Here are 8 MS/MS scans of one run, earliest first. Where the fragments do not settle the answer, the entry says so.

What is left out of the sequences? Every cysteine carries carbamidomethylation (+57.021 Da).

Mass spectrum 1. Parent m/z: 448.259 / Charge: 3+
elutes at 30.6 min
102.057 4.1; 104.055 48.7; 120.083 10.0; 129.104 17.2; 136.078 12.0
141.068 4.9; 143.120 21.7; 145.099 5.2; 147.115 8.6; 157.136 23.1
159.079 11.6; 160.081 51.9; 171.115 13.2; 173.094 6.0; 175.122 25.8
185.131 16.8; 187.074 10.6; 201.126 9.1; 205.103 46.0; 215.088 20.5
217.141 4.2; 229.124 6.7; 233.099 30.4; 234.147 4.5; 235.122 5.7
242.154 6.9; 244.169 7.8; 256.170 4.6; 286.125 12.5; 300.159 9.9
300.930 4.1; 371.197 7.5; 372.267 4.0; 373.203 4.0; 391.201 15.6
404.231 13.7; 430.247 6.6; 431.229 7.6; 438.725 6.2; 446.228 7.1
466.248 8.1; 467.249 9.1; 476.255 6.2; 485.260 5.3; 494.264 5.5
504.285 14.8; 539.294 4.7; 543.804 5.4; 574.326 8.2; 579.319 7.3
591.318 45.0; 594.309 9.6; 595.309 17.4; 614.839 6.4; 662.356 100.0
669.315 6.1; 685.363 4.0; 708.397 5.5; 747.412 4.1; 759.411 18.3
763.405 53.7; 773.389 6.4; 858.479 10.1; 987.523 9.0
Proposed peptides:
- IAAVEVGQSDKPK isolated at M+1	99%
Fragment annotation: 102.06 Imm-E, 129.10 y1-H2O, 147.12 y1, 157.14 a2, 185.13 b2, 244.17 y2, 256.17 b3, 372.27 y3, 485.26 y9-H2O^2+, 494.26 y9^2+, 543.80 y10^2+, 574.33 y5, 579.32 y11^2+, 614.84 y12^2+, 685.36 y6-NH3, 759.41 y7, 858.48 y8, 987.52 y9

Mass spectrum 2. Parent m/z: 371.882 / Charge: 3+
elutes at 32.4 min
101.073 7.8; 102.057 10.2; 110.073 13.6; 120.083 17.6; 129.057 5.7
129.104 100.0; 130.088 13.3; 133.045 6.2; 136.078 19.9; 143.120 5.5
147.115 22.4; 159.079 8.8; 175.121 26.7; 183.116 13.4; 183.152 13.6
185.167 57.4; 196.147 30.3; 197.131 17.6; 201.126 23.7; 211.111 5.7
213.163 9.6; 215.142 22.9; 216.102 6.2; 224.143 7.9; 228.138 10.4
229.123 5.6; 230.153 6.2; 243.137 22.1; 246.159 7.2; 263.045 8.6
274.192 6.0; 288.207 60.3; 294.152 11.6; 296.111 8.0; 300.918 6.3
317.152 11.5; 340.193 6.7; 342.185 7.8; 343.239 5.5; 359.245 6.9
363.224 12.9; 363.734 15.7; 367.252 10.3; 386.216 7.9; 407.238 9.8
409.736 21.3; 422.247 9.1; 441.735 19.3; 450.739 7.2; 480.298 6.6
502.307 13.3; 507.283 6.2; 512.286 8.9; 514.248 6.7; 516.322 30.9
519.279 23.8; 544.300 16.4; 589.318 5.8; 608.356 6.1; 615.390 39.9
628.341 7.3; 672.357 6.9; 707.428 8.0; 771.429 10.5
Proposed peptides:
- VIEVQHLM(+15.99)K isolated at M+1	99%
Fragment annotation: 101.07 Imm-Q, 102.06 Imm-E, 110.07 Imm-H, 129.10 y1-H2O, 130.09 y1-NH3, 147.12 y1, 185.17 a2, 213.16 b2, 230.15 y2-CH4SO, 294.15 y2, 343.24 y3-CH4SO, 386.22 y6^2+, 407.24 y3, 441.74 y7-H2O^2+, 450.74 y7^2+, 480.30 y4-CH4SO, 507.28 y8^2+, 544.30 y4, 608.36 y5-CH4SO, 672.36 y5, 707.43 y6-CH4SO, 771.43 y6

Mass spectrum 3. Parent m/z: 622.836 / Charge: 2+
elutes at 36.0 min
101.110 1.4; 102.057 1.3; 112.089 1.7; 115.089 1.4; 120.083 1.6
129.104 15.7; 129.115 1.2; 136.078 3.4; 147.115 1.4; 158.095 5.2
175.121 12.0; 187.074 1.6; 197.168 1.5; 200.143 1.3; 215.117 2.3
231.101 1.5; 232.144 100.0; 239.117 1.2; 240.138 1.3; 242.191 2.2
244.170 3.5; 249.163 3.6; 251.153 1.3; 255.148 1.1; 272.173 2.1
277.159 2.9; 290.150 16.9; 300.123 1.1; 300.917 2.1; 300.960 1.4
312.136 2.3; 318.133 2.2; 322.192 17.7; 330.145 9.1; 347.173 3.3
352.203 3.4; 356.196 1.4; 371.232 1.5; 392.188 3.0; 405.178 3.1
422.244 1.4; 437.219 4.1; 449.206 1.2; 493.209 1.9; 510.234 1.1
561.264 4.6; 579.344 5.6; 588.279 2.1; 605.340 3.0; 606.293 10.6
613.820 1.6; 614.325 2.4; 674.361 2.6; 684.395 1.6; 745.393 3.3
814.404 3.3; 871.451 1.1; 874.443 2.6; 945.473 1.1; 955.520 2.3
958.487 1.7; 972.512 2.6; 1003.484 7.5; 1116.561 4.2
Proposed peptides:
- KLEEALGVN(+0.98)DR	99%
Fragment annotation: 101.11 a1, 102.06 Imm-E, 112.09 Imm-R-NH3, 129.12 Imm-R, 158.10 y1-NH3, 175.12 y1, 242.19 b2, 277.16 b5-H2O^2+, 290.15 y2, 371.23 b3, 405.18 y3, 561.26 y5, 613.82 p-H2O^2+, 614.33 p-NH3^2+, 674.36 y6, 684.40 b6, 745.39 y7, 874.44 y8, 955.52 b9, 1003.48 y9, 1116.56 y10

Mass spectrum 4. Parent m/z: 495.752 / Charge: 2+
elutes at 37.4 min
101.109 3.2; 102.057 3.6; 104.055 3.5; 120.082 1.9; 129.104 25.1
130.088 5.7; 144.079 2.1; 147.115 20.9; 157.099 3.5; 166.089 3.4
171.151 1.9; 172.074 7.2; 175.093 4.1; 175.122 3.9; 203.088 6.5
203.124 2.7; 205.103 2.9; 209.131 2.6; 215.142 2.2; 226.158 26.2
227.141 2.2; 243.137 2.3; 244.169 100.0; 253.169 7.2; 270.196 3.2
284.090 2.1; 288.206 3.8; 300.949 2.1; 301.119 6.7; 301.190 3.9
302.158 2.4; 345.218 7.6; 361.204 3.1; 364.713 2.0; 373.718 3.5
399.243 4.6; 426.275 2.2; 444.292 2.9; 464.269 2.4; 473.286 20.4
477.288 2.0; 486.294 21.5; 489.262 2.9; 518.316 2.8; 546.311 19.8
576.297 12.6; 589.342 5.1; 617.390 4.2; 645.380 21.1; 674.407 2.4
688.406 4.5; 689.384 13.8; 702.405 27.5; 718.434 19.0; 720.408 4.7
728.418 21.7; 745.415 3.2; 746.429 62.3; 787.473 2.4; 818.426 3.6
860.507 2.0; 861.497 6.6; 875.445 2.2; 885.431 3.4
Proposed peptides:
- NGELSQWR isolated at M+1	90%
Fragment annotation: 102.06 Imm-E, 144.08 a2, 172.07 b2, 175.12 y1, 284.09 b3-NH3, 301.12 b3, 361.20 y2, 489.26 y3, 576.30 y4, 689.38 y5, 818.43 y6, 875.45 y7

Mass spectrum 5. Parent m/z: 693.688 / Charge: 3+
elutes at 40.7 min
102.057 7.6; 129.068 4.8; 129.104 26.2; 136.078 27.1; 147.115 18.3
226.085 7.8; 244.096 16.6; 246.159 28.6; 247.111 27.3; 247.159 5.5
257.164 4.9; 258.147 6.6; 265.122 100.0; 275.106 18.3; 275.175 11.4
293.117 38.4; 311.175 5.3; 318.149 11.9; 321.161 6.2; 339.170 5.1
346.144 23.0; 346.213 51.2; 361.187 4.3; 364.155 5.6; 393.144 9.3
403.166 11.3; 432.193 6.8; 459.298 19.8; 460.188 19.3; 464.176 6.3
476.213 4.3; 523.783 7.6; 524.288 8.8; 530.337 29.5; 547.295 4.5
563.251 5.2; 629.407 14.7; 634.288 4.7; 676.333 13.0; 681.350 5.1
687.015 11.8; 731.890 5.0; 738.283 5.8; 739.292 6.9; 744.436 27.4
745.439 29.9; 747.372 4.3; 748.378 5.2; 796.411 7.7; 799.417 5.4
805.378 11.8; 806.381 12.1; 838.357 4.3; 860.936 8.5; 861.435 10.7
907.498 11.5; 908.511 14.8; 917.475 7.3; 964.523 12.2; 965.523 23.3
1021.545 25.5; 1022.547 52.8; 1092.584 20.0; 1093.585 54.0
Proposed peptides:
- ENLEETKADLKESIDDAR isolated at M+3	90%
Fragment annotation: 102.06 a1, 226.09 b2-H2O, 244.10 b2, 246.16 y2, 339.17 b3-H2O, 361.19 y3, 476.21 y4, 523.78 y9^2+, 524.29 y9^2+ isotope, 676.33 y6, 805.38 y7, 806.38 y7 isotope

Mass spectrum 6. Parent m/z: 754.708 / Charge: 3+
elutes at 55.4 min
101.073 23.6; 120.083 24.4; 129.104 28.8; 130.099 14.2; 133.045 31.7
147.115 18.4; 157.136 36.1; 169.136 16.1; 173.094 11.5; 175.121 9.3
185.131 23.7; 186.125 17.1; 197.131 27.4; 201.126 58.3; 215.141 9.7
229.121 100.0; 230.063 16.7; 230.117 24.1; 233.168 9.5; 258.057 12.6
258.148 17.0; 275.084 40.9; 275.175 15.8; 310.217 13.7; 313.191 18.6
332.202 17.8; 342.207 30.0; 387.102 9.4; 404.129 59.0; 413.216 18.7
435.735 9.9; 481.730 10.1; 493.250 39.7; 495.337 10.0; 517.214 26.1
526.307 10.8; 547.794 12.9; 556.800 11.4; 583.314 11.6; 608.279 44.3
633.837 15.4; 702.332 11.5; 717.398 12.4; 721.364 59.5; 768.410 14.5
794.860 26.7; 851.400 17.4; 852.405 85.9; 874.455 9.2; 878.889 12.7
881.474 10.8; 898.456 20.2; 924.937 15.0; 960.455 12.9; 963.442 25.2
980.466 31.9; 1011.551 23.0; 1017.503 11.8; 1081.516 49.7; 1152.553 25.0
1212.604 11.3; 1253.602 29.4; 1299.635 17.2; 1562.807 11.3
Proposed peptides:
- VELAFLCESSDELNQLHEK isolated at M+1	99%
Fragment annotation: 101.07 Imm-Q, 120.08 Imm-F, 129.10 y1-H2O, 133.05 Imm-C(cam), 147.12 y1, 201.13 a2, 229.12 b2, 258.15 y2-H2O, 332.20 internal-LAF, 342.21 b3, 413.22 y3, 526.31 y4, 768.41 y6, 794.86 y13^2+, 851.40 y14^2+, 924.94 y15^2+, 960.46 y16^2+, 1081.52 y18^2+, 1212.60 y10, 1299.64 y11

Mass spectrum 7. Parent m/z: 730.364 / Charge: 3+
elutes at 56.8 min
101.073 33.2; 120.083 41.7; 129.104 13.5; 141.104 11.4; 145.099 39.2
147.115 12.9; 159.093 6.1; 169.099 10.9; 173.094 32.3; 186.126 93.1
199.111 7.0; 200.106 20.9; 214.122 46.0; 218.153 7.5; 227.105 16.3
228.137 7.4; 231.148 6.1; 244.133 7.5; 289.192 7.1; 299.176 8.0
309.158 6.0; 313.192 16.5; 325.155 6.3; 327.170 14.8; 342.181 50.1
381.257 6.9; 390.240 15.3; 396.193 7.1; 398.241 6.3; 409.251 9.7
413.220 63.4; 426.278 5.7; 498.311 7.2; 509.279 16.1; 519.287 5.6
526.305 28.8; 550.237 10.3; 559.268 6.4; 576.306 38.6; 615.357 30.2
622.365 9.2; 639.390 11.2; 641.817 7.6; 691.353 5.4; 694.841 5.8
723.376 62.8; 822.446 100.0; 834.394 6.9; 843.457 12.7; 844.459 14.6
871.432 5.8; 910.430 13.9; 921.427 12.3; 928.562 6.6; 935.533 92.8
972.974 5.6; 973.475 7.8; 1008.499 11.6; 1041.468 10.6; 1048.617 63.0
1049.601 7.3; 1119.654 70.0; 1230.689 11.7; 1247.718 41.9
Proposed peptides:
- TAAGFTIEKEVMGDTFDLDK isolated at M+1	75%
Fragment annotation: 120.08 Imm-F, 129.10 y1-H2O, 145.10 a2, 147.12 y1, 173.09 b2, 244.13 b3, 910.43 y8, 972.97 y17^2+, 973.48 y17^2+ isotope, 1008.50 y18^2+, 1041.47 y9

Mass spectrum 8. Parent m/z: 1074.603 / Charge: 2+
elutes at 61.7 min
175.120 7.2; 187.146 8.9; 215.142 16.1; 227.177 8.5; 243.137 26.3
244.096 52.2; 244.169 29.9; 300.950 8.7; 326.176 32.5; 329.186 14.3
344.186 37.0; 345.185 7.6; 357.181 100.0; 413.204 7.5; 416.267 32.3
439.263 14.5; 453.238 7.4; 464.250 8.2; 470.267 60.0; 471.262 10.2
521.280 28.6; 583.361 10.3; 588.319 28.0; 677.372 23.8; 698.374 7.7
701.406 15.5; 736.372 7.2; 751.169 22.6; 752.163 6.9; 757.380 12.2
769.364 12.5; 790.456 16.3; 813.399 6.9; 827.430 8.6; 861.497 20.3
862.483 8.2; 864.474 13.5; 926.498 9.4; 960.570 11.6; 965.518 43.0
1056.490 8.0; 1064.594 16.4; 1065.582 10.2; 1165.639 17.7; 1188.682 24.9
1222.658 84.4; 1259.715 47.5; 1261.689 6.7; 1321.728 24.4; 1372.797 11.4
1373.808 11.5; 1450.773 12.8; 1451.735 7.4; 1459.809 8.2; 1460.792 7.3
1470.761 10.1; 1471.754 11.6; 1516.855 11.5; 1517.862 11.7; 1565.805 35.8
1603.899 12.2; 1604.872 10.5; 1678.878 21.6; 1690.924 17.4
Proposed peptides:
- IETISSGSIALDVALGVGGYPK isolated at M+1	99%
Fragment annotation: 215.14 a2, 243.14 b2, 244.17 y2, 326.18 b3-H2O, 329.19 internal-GSIA, 344.19 b3, 439.26 b4-H2O, 521.28 y5, 677.37 y7, 757.38 b8-H2O, 790.46 y8, 861.50 y9, 960.57 y10, 1065.58 p-NH3^2+, 1188.68 y12, 1259.72 y13, 1372.80 y14, 1373.81 y14 isotope, 1516.86 y16, 1517.86 y16 isotope, 1603.90 y17, 1690.92 y18

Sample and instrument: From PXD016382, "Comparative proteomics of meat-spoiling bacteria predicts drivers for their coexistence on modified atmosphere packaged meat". Experimental condition: material: bacterial cells; medium: meat simulation medium; time: exponential growth phase. Proteolytic enzyme: trypsin. MS instrument: Q Exactive HF-X | fragmentation: HCD.